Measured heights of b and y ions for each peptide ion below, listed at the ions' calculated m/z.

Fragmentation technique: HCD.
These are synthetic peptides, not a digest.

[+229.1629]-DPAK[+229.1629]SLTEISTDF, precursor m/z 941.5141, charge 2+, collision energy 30
166.086 [20] y1
281.113 [80] y2
345.197 [779] b1
382.161 [30] y3
442.250 [10] b2
469.193 [30] y4
513.287 [30] b3
535.834 [130] b6^2
582.277 [10] y5
586.358 [150] b7^2
650.879 [989] b8^2
707.421 [779] b9^2
750.937 [440] b10^2
769.419 [30] y12^2
801.461 [160] b11^2
858.975 [999] b12^2
870.545 [30] b4
957.577 [30] b5
1070.661 [40] b6
1171.709 [10] b7
1300.751 [40] b8
1413.835 [30] b9
1500.867 [10] b10
1537.831 [150] y12

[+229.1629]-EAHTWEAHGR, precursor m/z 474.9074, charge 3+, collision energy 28
175.119 [90] y1
185.103 [40] y3^2
220.622 [60] y4^2
232.140 [140] y2
284.158 [659] b3^2
285.143 [30] y5^2
334.682 [599] b4^2
359.213 [100] b1
369.199 [290] y3
378.183 [200] y6^2
427.722 [180] b5^2
428.707 [500] y7^2
430.250 [370] b2
440.236 [619] y4
492.243 [230] b6^2
527.761 [110] b7^2
532.755 [40] y9^2
567.309 [659] b3
569.279 [999] y5
624.802 [30] b9^2
668.357 [250] b4
755.358 [599] y6
854.436 [40] b5
856.406 [240] y7

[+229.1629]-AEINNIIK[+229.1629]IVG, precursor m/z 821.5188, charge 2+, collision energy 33
301.207 [200] b1
430.250 [350] b2
493.334 [50] y7^2
543.334 [160] b3
645.450 [250] y4
657.377 [90] b4
677.927 [999] b8^2
734.469 [929] b9^2
758.534 [150] y5
771.420 [170] b5
784.003 [729] b10^2
871.618 [50] y6
884.504 [170] b6
985.661 [60] y7
997.588 [130] b7
1099.704 [100] y8
1212.788 [80] y9
1341.830 [70] y10

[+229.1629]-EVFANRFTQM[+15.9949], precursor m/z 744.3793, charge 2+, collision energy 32
166.053 [110] y1
294.112 [90] y2
359.213 [939] b1
395.159 [60] y3
458.281 [669] b2
473.769 [470] b6^2
547.303 [120] b7^2
597.827 [240] b8^2
605.350 [609] b3
661.856 [999] b9^2
676.387 [549] b4
790.430 [380] b5
883.409 [130] y7
946.531 [40] b6
1030.477 [240] y8
1093.599 [50] b7
1129.546 [270] y9
1322.705 [50] b9

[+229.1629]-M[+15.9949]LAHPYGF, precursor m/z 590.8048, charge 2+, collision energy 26
166.086 [20] y1
223.108 [10] y2
349.696 [270] b4^2
377.206 [20] b1
386.171 [80] y3
398.223 [80] b5^2
479.755 [360] b6^2
483.224 [829] y4
490.290 [30] b2
508.265 [220] b7^2
561.327 [200] b3
620.283 [30] y5
698.386 [999] b4

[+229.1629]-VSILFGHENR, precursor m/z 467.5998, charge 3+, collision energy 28
175.119 [50] y1
278.135 [410] y4^2
289.162 [160] y2
306.646 [310] y5^2
329.239 [40] b1
380.180 [370] y6^2
416.271 [280] b2
418.204 [300] y3
436.722 [110] y7^2
492.297 [70] b7^2
529.355 [999] b3
536.780 [30] y9^2
555.263 [240] y4
556.819 [90] b8^2
612.285 [719] y5
613.840 [20] b9^2
642.439 [789] b4
759.353 [490] y6
789.507 [100] b5
846.529 [170] b6
872.437 [50] y7

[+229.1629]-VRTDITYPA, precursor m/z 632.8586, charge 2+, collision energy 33
187.108 [999] y2
350.171 [90] y3
351.211 [230] b4^2
407.753 [40] b5^2
458.277 [240] b6^2
539.808 [470] b7^2
588.335 [110] b8^2
701.414 [90] b4
814.498 [30] b5
915.546 [130] b6
1078.609 [280] b7

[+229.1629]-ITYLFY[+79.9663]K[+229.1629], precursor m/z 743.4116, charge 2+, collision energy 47
343.254 [999] b1
376.276 [539] y1
444.302 [889] b2
607.365 [519] b3
619.305 [190] y2
720.449 [240] b4
766.374 [170] y3
867.518 [70] b5
879.458 [70] y4
1042.521 [20] y5
1143.569 [20] y6

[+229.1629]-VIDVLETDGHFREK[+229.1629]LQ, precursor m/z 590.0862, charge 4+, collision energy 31
147.076 [30] y1
329.239 [30] b1
396.235 [30] y7^3
415.242 [70] y8^3
442.323 [40] b2
451.785 [20] y5^2
453.584 [20] y9^3
487.267 [150] y10^3
525.319 [90] y6^2
530.281 [80] y11^3
557.350 [639] b3
567.976 [80] y12^3
593.848 [70] y7^2
622.359 [440] y8^2
654.854 [10] b10^2
656.418 [999] b4
679.873 [370] y9^2
730.396 [809] y10^2
737.756 [20] b15^3
769.502 [300] b5
794.918 [759] y11^2
851.460 [140] y12^2
898.545 [90] b6

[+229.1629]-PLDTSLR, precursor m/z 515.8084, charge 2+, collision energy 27
175.119 [330] y1
288.203 [20] y2
375.235 [10] y3
440.307 [50] b2
476.283 [999] y4
555.334 [909] b3
591.310 [30] y5
656.382 [40] b4
743.414 [130] b5
856.498 [130] b6

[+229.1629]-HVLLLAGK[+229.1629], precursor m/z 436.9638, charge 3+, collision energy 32
184.118 [10] b1^2
233.652 [90] b2^2
252.671 [20] y3^2
290.194 [340] b3^2
309.213 [10] y4^2
346.736 [230] b4^2
367.229 [300] b1
376.276 [120] y1
403.279 [20] b5^2
433.297 [849] y2
466.298 [619] b2
467.308 [110] b7^2
504.334 [999] y3
579.382 [829] b3
617.418 [330] y4
692.466 [519] b4
730.502 [80] y5
805.550 [40] b5

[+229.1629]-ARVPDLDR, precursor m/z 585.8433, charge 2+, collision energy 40
175.119 [999] y1
290.146 [30] y2
301.207 [60] b1
384.732 [180] b5^2
403.230 [490] y3
441.274 [40] b6^2
457.308 [130] b2
498.787 [170] b7^2
615.310 [80] y5
653.430 [10] b4
714.378 [50] y6
768.457 [370] b5
881.541 [20] b6
996.568 [290] b7

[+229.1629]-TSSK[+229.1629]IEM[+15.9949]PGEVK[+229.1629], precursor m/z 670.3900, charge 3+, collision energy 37
331.218 [143] b1
376.276 [380] y1
379.734 [95] y5^2
431.774 [190] b4^2
475.344 [285] y2
488.316 [190] b5^2
552.837 [999] b6^2
604.387 [95] y3
626.355 [190] b7^2
661.408 [143] y4
758.461 [666] y5
767.913 [48] b10^2
817.447 [48] b11^2
1104.667 [95] b6

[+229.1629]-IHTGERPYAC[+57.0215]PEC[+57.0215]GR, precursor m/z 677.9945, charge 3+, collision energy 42
175.119 [669] y1
232.140 [260] y2
240.660 [100] b2^2
291.184 [140] b3^2
319.695 [110] b4^2
343.254 [809] b1
384.216 [110] b5^2
392.171 [629] y3
462.267 [300] b6^2
480.313 [490] b2
581.361 [150] b3
618.266 [809] y5
627.843 [140] b9^2
633.279 [180] y10^2
707.859 [350] b10^2
726.311 [140] y12^2
767.425 [250] b5
776.835 [190] y13^2
778.297 [380] y6
820.906 [260] b12^2
845.365 [330] y14^2
849.334 [410] y7
1012.398 [200] y8
1109.450 [999] y9